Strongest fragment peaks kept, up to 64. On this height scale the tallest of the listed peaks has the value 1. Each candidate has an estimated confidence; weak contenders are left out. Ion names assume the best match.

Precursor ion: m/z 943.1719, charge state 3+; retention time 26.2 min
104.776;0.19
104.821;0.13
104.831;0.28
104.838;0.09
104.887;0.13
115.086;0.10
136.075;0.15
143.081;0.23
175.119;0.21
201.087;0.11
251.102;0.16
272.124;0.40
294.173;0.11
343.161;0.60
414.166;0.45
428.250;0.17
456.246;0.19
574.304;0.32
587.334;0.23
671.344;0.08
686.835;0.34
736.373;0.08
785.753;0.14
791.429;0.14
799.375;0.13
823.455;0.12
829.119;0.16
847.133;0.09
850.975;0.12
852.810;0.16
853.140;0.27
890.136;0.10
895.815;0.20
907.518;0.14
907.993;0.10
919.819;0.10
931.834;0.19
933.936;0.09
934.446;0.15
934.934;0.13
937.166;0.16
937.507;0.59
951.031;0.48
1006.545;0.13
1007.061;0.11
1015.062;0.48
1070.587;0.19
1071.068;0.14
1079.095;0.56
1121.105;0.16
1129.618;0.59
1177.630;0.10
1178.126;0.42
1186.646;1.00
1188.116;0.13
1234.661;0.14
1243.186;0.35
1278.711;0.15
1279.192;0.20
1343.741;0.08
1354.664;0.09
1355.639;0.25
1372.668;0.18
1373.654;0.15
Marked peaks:
y_1	175.119
y_4	587.334
y_4^2	294.173
y_14^2	850.975
y_15^2	907.518
y_16^2	951.031
y_17^2	1015.062
y_18^2	1079.095
y_19^2	1129.618
y_20^2	1186.646
y_21^2	1243.186
y_22^2	1278.711
y_23^3	895.815
b_2	143.081
b_3	272.124
b_4	343.161
b_5	456.246
b_7	671.344
b_21^2	1121.105
y_17-17^2	1006.545
y_18-17^2	1070.587
y_20-18^2	1177.630
y_20-17^2	1178.126
y_21-17^2	1234.661
a_2	115.086
a_5	428.250
p-18^3	937.166
p-17^3	937.507
int AE	201.087
Possible sequences:
1. AAEALNTQQSLTNKLAEKLTDQQRR (prob. 0.99)
Modified residues: none
Molecular formula: C117H203N39O42
Calculated mass: 2826.4948 Da
Mass error: -0.3 ppm
Intensity explained: 59%
Bonds covered: 12 of 24
Protein: Thioredoxin domain-containing protein (Amuc_1484, B2UL33)
Residues: 140-164
Taxon: Akkermansia muciniphila

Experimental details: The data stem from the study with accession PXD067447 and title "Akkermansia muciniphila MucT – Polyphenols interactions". The biological source of the sample is Akkermansia muciniphila ATCC BAA-835. The sample: strain: MucT (ATCC BAA-835); material: cells; medium: basal medium; treatment: vehicle control; time: 21 h. Digestion of the proteins employed trypsin. The measurements used Orbitrap Exploris 480 as the mass spectrometer and HCD for fragmentation.